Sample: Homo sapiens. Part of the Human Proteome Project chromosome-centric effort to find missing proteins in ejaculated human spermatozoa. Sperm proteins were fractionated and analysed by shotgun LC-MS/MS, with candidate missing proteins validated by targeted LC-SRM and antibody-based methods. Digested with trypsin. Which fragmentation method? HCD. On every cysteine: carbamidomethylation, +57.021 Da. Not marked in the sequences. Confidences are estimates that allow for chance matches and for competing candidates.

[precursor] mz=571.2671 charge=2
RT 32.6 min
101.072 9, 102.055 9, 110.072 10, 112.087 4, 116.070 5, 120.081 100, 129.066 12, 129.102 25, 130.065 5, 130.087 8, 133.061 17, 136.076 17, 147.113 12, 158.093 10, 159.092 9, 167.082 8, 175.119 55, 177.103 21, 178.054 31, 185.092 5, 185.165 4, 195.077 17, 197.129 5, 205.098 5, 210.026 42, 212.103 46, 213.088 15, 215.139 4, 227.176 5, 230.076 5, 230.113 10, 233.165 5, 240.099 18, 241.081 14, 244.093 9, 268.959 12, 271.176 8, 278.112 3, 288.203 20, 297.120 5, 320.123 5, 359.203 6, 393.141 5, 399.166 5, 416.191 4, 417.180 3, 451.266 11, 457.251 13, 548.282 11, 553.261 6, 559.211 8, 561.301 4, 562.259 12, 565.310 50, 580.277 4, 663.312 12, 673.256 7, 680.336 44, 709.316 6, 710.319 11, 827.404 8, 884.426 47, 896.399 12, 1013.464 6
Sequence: QEGFDNYLR (99%)
Modifications: none
Formula: C50H72N14O17
Share of listed intensity explained: 58%
Taxon: Homo sapiens
Observed mass: 1140.520 Da
Peak assignments:
101.072 9 <a1>, 102.055 9 <Imm-E>, 110.072 10 <?>, 112.087 4 <Imm-R-NH3>, 116.070 5 <?>, 120.081 100 <Imm-F>, 129.066 12 <?>, 129.102 25 <?>, 130.065 5 <?>, 130.087 8 <?>, 133.061 17 <?>, 136.076 17 <Imm-Y>, 147.113 12 <?>, 158.093 10 <y1-NH3>, 159.092 9 <?>, 167.082 8 <?>, 175.119 55 <y1>, 177.103 21 <internal-GF-CO>, 178.054 31 <?>, 185.092 5 <?>, 185.165 4 <?>, 195.077 17 <?>, 197.129 5 <?>, 205.098 5 <internal-GF>, 210.026 42 <?>, 212.103 46 <?>, 213.088 15 <?>, 215.139 4 <?>, 227.176 5 <?>, 230.076 5 <internal-DN>, 230.113 10 <a2>, 233.165 5 <?>, 240.099 18 <b2-H2O>, 241.081 14 <b2-NH3>, 244.093 9 <?>, 268.959 12 <?>, 271.176 8 <y2-NH3>, 278.112 3 <internal-NY>, 288.203 20 <y2>, 297.120 5 <b3-H2O>, 320.123 5 <internal-GFD>, 359.203 6 <?>, 393.141 5 <internal-DNY>, 399.166 5 <?>, 416.191 4 <?>, 417.180 3 <?>, 451.266 11 <y3>, 457.251 13 <?>, 548.282 11 <y4-NH3>, 553.261 6 <?>, 559.211 8 <b5-H2O>, 561.301 4 <?>, 562.259 12 <parent-H2O++>, 565.310 50 <y4>, 580.277 4 <?>, 663.312 12 <y5-NH3>, 673.256 7 <b6-H2O>, 680.336 44 <y5>, 709.316 6 <?>, 710.319 11 <?>, 827.404 8 <y6>, 884.426 47 <y7>, 896.399 12 <?>, 1013.464 6 <y8>